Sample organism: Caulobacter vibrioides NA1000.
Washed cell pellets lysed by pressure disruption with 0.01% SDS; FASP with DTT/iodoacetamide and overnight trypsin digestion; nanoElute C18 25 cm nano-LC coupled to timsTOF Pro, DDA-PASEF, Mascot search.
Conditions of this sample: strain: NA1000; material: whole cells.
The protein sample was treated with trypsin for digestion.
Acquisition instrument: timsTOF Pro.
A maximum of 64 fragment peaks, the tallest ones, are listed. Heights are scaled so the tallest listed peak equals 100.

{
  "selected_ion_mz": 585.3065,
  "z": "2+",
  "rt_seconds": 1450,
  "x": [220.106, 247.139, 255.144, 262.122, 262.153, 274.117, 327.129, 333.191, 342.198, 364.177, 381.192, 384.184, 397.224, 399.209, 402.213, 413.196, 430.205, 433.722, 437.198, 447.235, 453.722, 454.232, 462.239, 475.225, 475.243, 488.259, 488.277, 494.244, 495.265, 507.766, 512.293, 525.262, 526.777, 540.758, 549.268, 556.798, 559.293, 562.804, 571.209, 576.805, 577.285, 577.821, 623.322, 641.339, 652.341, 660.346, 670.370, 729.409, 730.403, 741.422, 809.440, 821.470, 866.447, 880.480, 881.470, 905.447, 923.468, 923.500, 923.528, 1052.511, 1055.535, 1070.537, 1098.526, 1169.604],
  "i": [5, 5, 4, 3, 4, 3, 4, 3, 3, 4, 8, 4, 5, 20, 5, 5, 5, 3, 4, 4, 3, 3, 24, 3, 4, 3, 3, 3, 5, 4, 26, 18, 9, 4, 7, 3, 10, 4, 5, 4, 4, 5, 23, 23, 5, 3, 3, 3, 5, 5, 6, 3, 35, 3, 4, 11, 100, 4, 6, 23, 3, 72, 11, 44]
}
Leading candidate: VFGGS[-18.0106]VELHSR
Conf.: 80%
Alternatives: VFGGSVE[-18.0106]LHSR (10%); another sequence or form (10%)
From protein: TonB-dependent outer membrane channel HutA (hutA, A0A0H3CA06)
Organism: Caulobacter vibrioides
Neutral mass: 1168.598 Da
Peak assignments for the first candidate: 923.468 y9, 1070.537 y10, 1169.604 prec, 866.447 y8, 512.293 y4, 462.239 y9++, 641.339 y5, 623.322 y5-H2O, 1052.511 y10-H2O, 399.209 y3, 905.447 y9-H2O, 809.440 y7, 402.213 a5, 430.205 b5, 495.265 y4-NH3, 262.153 y2, 433.722 y8++, 453.722 y9-NH3++